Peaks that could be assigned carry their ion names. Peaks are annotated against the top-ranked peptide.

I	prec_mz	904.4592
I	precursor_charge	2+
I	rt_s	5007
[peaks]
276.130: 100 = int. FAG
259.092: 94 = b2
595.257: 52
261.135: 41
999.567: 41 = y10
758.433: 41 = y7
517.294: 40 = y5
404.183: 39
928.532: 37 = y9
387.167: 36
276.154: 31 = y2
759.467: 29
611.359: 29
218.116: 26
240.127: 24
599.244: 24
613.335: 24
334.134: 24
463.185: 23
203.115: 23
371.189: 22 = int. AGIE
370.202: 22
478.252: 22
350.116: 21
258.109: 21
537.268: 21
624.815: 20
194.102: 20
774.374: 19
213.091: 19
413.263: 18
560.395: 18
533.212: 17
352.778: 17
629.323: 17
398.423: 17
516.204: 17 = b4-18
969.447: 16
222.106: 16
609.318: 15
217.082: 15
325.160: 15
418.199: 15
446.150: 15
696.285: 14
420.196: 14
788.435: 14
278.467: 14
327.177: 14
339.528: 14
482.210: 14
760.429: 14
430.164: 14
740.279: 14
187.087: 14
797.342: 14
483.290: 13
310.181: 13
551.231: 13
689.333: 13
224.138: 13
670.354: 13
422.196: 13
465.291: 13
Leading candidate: EEFQQFAGILQAGIEK (probable)
Chemical formula: C82H126N20O26
Monoisotopic mass: 1806.9152 Da
Mass error: -6.3 ppm
Intensity explained: 28%
Cleavages seen: 6 of 15
Organism: Rattus norvegicus
Measured neutral mass: 1806.904 Da

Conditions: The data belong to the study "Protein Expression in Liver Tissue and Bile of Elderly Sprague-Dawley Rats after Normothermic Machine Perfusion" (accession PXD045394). Sample origin: Rattus norvegicus. Sample details: strain: Sprague-Dawley; material: liver tissue. Protease used: trypsin. The mass spectrometer was impact II.